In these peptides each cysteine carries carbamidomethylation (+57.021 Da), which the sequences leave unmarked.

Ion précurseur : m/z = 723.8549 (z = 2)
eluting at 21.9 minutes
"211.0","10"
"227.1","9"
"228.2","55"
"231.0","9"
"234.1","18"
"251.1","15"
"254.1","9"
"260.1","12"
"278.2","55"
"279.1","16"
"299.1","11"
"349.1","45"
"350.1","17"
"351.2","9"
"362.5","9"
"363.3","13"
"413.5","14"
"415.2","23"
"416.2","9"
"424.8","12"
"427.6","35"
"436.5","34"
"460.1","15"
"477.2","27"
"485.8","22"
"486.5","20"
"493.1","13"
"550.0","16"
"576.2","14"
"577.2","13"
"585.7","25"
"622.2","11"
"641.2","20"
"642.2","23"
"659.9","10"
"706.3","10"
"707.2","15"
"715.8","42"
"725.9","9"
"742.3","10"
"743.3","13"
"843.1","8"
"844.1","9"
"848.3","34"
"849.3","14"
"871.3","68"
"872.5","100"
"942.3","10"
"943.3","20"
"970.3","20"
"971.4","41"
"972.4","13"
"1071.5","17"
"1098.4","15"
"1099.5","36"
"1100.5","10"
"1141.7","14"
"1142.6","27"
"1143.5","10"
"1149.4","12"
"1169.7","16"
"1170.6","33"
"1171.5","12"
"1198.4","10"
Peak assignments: b2-NH3 at 254.1 | y2-H2O at 260.1 | y2 at 278.2 | y3 at 349.1 | b4 at 415.2 | b8++ at 436.5 | y4-NH3 at 460.1 | y4 at 477.2 | y5 at 576.2 | b6 at 641.2 | parent-NH3++ at 715.8 | b7 at 742.3 | b8 at 871.3 | b9 at 970.3 | b10 at 1098.4 | b11 at 1169.7
Likeliest peptide: RNGSPETEVQAMK
Confidence: very strong
Modifications: none
Monoisotopic mass: 1445.6933 Da
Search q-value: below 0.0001
Source protein: Cephalosporin-C deacetylase (cah, P94388)
Taxon: Bacillus subtilis
Residues whose order the peaks leave open: R1-S4, P5-E6, M12-K13

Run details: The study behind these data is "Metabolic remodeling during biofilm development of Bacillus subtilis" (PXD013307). This one is from Bacillus subtilis subsp. subtilis NCIB 3610 = ATCC 6051 = DSM 10. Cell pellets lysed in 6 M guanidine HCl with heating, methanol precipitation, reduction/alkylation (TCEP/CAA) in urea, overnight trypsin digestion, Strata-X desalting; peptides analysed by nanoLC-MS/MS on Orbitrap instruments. Experimental condition: strain: NCIB 3610; material: pellicle biofilm cells; time: 28 h. Digestion of the proteins employed trypsin. Fragment ions were generated by HCD. Low-resolution MS/MS; allow 0.5 m/z on fragment masses.